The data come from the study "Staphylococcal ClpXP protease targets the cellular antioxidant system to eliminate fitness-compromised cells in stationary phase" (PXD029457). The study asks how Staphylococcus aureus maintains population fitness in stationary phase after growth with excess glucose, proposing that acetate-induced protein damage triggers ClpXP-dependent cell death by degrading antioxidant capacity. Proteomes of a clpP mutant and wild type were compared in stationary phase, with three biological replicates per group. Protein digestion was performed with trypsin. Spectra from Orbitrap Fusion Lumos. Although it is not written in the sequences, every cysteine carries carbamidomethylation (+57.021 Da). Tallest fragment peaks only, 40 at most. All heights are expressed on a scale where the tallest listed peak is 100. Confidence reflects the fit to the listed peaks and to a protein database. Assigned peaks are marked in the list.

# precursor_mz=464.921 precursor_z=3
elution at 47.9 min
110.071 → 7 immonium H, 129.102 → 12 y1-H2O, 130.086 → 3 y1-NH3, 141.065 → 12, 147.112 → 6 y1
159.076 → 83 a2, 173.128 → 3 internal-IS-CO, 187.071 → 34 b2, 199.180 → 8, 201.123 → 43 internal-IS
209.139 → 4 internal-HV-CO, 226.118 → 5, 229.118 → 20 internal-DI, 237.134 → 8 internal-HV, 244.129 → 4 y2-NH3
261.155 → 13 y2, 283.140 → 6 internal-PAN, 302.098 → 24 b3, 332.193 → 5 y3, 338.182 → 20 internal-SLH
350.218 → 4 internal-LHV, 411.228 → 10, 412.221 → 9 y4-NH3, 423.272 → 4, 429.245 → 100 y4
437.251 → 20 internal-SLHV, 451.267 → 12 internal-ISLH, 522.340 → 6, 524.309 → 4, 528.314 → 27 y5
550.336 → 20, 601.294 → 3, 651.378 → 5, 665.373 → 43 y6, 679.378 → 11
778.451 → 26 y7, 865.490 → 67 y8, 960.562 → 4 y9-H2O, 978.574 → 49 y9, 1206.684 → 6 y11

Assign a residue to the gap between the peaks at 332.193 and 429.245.
Observed difference: 97.052. Matching residue: proline (P). Residue mass: 97.053.

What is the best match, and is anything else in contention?
DADIISLHVPANK
Probability: 99%
Other contenders: -